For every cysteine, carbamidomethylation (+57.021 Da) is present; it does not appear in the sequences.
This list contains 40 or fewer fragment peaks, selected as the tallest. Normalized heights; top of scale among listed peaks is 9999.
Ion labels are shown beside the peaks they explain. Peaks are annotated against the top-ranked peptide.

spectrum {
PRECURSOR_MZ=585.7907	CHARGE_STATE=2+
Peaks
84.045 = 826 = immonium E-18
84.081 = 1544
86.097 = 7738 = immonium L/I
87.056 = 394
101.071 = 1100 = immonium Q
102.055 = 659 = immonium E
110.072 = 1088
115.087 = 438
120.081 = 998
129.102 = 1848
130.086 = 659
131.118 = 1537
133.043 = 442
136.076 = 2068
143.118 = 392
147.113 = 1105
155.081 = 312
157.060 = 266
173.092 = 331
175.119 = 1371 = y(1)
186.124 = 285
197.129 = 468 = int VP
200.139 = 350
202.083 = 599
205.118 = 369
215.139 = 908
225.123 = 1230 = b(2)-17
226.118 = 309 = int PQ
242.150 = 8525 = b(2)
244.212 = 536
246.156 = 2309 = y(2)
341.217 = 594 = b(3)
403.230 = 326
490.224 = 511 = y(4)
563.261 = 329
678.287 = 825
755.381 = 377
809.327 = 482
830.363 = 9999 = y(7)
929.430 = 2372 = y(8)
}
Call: IQVPQDEDAR (99%)
Modifications: none
Molecular formula: C48H79N15O19
Calculated monoisotopic mass: 1169.5677 Da
Error: -0.7 ppm
Backbone bonds with an ion: 5 of 9
Protein: Staphylococcal nuclease domain-containing protein 1 (Snd1, Q78PY7)
Protein's organism: Mus musculus
Precursor neutral mass: 1169.567 Da
Termini: one end was not made by the enzyme

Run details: Source organism: Mus musculus. Experimental condition: strain: NOD; material: pancreatic islets. Digestion was done with trypsin. Recorded on timsTOF. Peaks come from MaxQuant's processed lists, in which most multiply charged fragments are given as 1+.